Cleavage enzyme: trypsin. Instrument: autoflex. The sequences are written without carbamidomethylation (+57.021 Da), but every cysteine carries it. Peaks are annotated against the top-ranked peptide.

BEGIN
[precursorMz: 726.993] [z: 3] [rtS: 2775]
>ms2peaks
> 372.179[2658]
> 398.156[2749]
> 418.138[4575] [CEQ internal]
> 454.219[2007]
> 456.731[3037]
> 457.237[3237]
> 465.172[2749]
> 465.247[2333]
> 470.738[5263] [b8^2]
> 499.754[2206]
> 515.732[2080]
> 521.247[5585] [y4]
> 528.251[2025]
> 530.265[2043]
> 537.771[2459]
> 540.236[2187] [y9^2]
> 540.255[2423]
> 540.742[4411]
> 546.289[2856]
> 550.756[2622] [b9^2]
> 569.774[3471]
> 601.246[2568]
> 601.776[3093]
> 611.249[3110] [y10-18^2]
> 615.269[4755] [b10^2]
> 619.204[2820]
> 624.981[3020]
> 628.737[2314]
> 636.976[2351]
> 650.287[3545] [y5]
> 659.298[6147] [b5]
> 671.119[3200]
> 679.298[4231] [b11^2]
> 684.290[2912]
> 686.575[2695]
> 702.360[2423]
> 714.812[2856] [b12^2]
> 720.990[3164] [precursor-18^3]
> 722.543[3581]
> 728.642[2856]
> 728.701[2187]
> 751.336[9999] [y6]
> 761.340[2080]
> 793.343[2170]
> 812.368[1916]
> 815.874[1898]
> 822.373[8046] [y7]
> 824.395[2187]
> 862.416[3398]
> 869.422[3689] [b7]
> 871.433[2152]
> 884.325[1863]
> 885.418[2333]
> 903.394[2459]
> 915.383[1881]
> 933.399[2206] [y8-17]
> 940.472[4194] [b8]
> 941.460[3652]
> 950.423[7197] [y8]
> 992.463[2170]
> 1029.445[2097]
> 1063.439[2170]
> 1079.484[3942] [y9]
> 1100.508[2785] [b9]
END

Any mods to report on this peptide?
No, none to report.

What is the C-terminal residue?
R = arginine.

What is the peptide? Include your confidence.
  FSWHTPLACEQATECSVR - very high

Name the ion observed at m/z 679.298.
The peak at m/z 679.298 belongs to b11^2, i.e. the first 11 residues (FSWHTPLACEQ), charge 2+.

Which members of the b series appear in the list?
b5, b7, b8, b9, b10, b11 and b12.

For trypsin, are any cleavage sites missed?
It has none.